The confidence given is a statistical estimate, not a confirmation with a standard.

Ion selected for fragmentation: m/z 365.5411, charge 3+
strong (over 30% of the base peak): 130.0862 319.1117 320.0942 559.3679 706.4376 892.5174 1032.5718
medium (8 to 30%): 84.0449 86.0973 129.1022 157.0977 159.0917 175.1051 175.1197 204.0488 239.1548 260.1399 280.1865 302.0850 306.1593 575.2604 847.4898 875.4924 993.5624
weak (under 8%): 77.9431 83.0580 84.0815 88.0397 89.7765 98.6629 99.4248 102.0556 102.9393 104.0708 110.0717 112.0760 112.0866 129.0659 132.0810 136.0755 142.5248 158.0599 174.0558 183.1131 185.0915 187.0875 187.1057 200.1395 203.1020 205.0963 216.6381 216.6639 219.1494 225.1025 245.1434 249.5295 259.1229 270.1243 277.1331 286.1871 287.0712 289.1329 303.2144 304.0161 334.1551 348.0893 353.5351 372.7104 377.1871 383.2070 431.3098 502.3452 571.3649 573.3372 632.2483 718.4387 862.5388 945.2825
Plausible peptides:
1) TTWFGAKKR | confident, 99%
PTMs: none; Precursor error: -1.6 ppm; Intensity explained: 37%; Taxon: Homo sapiens; Neutral mass: 1093.601 Da; Order not fixed by the main ion series: none
Peak labels: imm K-NH3 84.0815, imm R-NH3 112.0866, imm W 159.0917, a2 175.1051, y1 175.1197, b2-H2O 185.0915, b2 203.1020, y5++ 280.1865, y2-NH3 286.1871, y2 303.2144, y3 431.3098, y4 502.3452, y5 559.3679, b5-H2O 575.2604, y6 706.4376, y7-NH3 875.4924, y7 892.5174, y8 993.5624

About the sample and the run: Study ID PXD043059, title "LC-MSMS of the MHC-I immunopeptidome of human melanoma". Sample: Homo sapiens. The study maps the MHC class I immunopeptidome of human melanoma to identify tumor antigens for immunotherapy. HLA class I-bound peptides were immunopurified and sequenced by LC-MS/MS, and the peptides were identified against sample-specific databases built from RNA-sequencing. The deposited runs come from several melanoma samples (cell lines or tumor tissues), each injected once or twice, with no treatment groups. Sample details: extract: MHC class I immunoprecipitated peptides. Prep note: protease digestion skipped. Spectrometer: orbitrap.